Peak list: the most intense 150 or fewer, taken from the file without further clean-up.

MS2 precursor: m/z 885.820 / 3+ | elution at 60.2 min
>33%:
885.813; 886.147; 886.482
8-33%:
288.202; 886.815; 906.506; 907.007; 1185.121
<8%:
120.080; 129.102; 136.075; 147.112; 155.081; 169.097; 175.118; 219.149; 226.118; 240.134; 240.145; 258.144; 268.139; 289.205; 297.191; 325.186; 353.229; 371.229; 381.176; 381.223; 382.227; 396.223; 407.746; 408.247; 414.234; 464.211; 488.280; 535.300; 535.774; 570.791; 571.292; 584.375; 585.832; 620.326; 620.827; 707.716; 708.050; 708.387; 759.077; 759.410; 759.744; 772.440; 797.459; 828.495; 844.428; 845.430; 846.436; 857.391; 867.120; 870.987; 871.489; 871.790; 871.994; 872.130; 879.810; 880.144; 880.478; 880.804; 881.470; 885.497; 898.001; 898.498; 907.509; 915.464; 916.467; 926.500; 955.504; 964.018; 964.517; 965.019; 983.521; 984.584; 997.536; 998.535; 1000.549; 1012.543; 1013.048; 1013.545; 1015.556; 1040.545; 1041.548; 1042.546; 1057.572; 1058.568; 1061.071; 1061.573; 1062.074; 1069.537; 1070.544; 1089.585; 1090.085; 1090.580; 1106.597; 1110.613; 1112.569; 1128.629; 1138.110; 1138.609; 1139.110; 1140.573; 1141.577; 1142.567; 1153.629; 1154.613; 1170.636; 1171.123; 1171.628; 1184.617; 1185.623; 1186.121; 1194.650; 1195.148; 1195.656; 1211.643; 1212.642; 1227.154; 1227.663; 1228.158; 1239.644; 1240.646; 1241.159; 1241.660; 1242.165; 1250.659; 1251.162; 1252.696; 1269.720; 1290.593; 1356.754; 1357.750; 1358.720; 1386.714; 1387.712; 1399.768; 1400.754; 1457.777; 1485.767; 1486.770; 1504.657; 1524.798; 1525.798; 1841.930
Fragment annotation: 175.12: y1 +R | 288.20: y2 +L | 488.28: y4 +AE | 407.75: y7^2 +GLR | 1000.55: y9 +GE | 1057.57: y10 +G | 585.83: y11^2 +L | 1269.72: y12 +V | 870.99: y17^2 | 906.51: y18^2 +A | 964.02: y19^2 +D | 1012.54: y20^2 +P | 1061.07: y21^2 +P | 1089.59: y22^2 +G | 1138.11: y23^2 +P | 759.08: y23^3 | 1194.65: y24^2 +L | 268.14: b2 +[Gln->pyro-Glu]-QR | 381.22: b3 +L | 535.30: b5 +PG | 844.43: b8 +PPD | 915.46: b9 +A | 1069.54: b11 +PG | 1140.57: b12 +A | 570.79: b12^2 | 1239.64: b13 +V | 620.33: b13^2 | 1386.71: b14 +F | 1485.77: b15 +V | 1841.93: b19 | 1184.62: b24^2 | 797.46: y7-NH3 | 926.50: y8-NH3 | 983.52: y9-NH3 | 1040.55: y10-NH3 | 1153.63: y11-NH3 | 1252.70: y12-NH3 | 1399.77: y13-NH3 | 898.00: y18-NH3^2 | 955.50: y19-NH3^2 | 240.15: a2 | 353.23: a3 | 1041.55: a11 | 1211.64: a13 | 1358.72: a14 | 1457.78: a15 | 879.81: prec-H2O^3 | 880.14: prec-NH3^3 | 885.81: prec^3 | 155.08: PG internal | 169.10: AP internal | 226.12: APG internal | 325.19: PGAV internal | 381.18: PPDA internal | 464.21: PGPPD internal | 120.08: imm. F | 289.21: y2 M+1 | 382.23: b3 M+1 | 408.25: y7^2 M+1 | 571.29: b12^2 M+1 | 620.83: b13^2 M+1 | 759.41: y23^3 M+1 | 759.74: y23^3 M+2 | 845.43: b8 M+1 | 846.44: b8 M+2 | 871.49: y17^2 M+1 | 871.99: y17^2 M+2 | 880.48: prec-NH3^3 M+1 | 886.15: prec^3 M+1 | 886.48: prec^3 M+2 | 886.82: prec^3 M+3 | 898.50: y18-NH3^2 M+1 | 907.01: y18^2 M+1 | 907.51: y18^2 M+2 | 916.47: b9 M+1 | 964.52: y19^2 M+1 | 965.02: y19^2 M+2 | 1013.05: y20^2 M+1 | 1013.55: y20^2 M+2 | 1042.55: a11 M+1 | 1058.57: y10 M+1 | 1061.57: y21^2 M+1 | 1062.07: y21^2 M+2 | 1070.54: b11 M+1 | 1090.09: y22^2 M+1 | 1090.58: y22^2 M+2 | 1138.61: y23^2 M+1 | 1139.11: y23^2 M+2 | 1141.58: b12 M+1 | 1185.12: b24^2 M+1 | 1185.62: b24^2 M+2 | 1186.12: b24^2 M+3 | 1195.15: y24^2 M+1 | 1195.66: y24^2 M+2 | 1212.64: a13 M+1 | 1240.65: b13 M+1 | 1241.66: b13 M+2 | 1387.71: b14 M+1 | 1486.77: b15 M+1
Interpretation: [Gln->pyro-Glu]-QRLPGPPDAPGAVFVLGGEGLRAELR - confident, 99%
Formula: C119H191N35O34
Theoretical neutral mass: 2654.4293 Da
Share of listed intensity explained: 90%
Source protein: Chronophin (PDXP, Q96GD0)
Protein positions: 98-123
Order not fixed by the main ion series: Q1-R2, P10-G11, G18-E19, G20-R22, A23-E24

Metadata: Source organism: Homo sapiens. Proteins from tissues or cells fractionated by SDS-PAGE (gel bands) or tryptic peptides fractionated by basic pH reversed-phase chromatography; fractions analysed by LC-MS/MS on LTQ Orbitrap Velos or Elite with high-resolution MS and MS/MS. Sample details: clinical group: histologically normal; time: fetal; material: testis; extract: basic reversed-phase peptide fractionation; method: basic reversed-phase fractionation, LTQ Orbitrap Elite; fraction: 14. Digested with trypsin. Method used for fragmentation: HCD.